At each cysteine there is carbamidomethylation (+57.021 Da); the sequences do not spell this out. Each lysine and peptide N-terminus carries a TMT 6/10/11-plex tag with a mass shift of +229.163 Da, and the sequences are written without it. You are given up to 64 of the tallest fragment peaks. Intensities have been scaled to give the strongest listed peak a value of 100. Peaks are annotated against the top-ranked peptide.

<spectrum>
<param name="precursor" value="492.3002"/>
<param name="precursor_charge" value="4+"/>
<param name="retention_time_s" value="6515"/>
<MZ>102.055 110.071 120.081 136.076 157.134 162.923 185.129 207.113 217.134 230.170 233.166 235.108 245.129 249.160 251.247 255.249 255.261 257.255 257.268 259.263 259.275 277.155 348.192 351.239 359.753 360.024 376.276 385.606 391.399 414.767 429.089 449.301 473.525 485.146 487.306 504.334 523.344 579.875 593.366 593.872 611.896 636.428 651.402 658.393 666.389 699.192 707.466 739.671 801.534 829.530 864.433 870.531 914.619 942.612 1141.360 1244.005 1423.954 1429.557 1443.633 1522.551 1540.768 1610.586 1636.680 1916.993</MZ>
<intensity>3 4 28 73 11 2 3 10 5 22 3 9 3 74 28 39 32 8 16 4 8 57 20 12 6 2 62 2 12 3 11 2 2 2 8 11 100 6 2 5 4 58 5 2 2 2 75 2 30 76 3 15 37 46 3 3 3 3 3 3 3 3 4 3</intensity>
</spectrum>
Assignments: {"y1 +K": 376.276, "y2 +Q": 504.334, "y3 +F": 651.402, "b2^2 +KN": 351.239, "b3 +Q": 829.530, "b4 +I": 942.612, "b6^2 +PF": 593.872, "b7^2 +E": 658.393, "y2-NH3": 487.306, "a3": 801.534, "a4": 914.619, "imm(E)": 102.055, "imm(F)": 120.081, "intact tag": 230.170}
Match: KNQIPFEFQK
Match probability: 0.99
Modified residues: only the fixed ones
Formula: C84[13C]12H151N18[15N]3O22
Monoisotopic mass: 1965.1656 Da
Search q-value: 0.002
From protein: Glutathione S-transferase theta 1b (A0A3Q2CSC1)
Residues: 23-32
Organism: Cyprinodon variegatus
Measured neutral mass: 1965.172 Da

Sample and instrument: Derived from Cyprinodon variegatus. Sample conditions: run type: fraction series; material: liver; sex: male; TMT mix: 5 ethinyl estradiol 100 ng/L pools and 5 solvent control (DMSO) pools; time: 7 days exposure. Proteins were digested with trypsin. What were the spectra measured on? LTQ Orbitrap Elite.